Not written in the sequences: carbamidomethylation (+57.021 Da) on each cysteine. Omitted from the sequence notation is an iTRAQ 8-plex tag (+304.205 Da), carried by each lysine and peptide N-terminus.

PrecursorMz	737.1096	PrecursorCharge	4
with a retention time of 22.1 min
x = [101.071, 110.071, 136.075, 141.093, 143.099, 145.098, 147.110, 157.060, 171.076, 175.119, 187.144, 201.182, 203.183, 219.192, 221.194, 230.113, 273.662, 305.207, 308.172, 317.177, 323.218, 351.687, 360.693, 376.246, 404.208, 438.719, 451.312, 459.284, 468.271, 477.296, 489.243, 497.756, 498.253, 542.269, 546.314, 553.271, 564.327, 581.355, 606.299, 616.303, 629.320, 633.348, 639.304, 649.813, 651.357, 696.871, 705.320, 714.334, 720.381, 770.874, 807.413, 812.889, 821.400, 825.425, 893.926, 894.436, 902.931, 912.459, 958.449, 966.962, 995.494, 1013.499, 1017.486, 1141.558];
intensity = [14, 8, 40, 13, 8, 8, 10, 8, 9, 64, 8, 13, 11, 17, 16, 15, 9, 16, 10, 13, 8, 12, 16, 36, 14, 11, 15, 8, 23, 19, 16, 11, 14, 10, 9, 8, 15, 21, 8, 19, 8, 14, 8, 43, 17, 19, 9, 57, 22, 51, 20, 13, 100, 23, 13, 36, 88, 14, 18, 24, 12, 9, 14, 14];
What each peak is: y1 +R = 175.12; y5 = 616.30; y9++ = 542.27; y10++ +Q = 606.30; y11++ +S = 649.81; y12++ +E = 714.33; y13++ +L = 770.87; y14++ +T = 821.40; y15++ +Y = 902.93; y16++ +Q = 966.96; y17++ +T = 1017.49; b1 +A = 376.25; b2 +T = 477.30; b3 +S = 564.33; b4 +S = 651.36; b6 +SS = 825.43; b7 +S = 912.46; b8 +T = 1013.50; b9 +Q = 1141.56; y12-H2O++ = 705.32; y14-NH3++ = 812.89; y15-H2O++ = 893.93; y16-NH3++ = 958.45; b2-H2O = 459.28; b3-H2O = 546.31; b4-H2O = 633.35; b5-H2O = 720.38; b6-H2O = 807.41; b7-H2O = 894.44; b8-H2O = 995.49; int(TQ) = 230.11; imm(Q) = 101.07; imm(H) = 110.07; imm(Y) = 136.08
Hits:
#1 ATSSSSSTQYTLESQSSHRPQTDR	0.99
Modified residues: only the fixed ones | Chemical formula: C112[13C]7H193N38[15N]O48 | Precursor error: +0.9 ppm | Bonds covered: 16 of 23 | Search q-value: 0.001 | Species: Penaeus vannamei

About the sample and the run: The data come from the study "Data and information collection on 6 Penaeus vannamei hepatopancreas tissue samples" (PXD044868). Species sampled: Penaeus vannamei. Sample conditions: material: hepatopancreas; treatment: white spot syndrome virus infection; time: 12 h post infection. Proteins were digested with trypsin. MS/MS acquired on Q Exactive HF.